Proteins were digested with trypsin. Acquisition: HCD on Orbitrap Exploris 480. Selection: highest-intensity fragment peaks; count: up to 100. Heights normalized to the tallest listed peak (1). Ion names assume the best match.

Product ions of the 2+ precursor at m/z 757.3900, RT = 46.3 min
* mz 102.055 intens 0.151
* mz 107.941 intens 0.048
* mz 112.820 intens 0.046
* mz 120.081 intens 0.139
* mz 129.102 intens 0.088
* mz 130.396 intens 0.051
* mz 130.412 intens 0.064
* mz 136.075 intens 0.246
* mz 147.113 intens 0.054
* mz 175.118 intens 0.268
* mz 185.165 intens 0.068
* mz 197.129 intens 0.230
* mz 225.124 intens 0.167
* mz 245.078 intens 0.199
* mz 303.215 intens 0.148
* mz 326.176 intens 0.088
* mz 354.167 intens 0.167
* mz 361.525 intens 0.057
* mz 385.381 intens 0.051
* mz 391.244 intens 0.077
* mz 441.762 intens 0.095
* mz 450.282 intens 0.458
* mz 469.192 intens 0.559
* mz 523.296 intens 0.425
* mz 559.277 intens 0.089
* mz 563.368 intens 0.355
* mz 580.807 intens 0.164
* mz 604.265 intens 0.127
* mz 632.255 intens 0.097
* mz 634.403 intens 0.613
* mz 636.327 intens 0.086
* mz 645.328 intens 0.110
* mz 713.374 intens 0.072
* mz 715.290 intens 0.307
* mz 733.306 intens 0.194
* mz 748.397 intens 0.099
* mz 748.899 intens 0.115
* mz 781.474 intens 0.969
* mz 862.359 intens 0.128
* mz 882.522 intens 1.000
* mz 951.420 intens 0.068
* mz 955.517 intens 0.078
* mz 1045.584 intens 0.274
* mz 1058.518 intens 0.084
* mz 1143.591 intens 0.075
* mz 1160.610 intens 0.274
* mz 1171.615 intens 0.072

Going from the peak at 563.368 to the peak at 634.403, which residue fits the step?
Gap 71.035: alanine (A), residue mass 71.037.

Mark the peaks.
mz,ion
175.118,y1
303.215,y2
450.282,y3
563.368,y4
634.403,y5
781.474,y6
391.244,y6^2+
882.522,y7
441.762,y7^2+
1045.584,y8
523.296,y8^2+
1160.610,y9
580.807,y9^2+
645.328,y10^2+
225.124,b2
354.167,b3
469.192,b4
632.255,b5
733.306,b6
951.420,b8
1143.591,y9-NH3
636.327,y10-H2O^2+
715.290,b6-H2O
862.359,b7-H2O
197.129,a2
326.176,a3
604.265,a5
245.078,internal-ED
102.055,immonium E
120.081,immonium F
136.075,immonium Y

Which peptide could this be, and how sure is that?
{"(-17.03)-QLEDYTFALFKR": "99%"}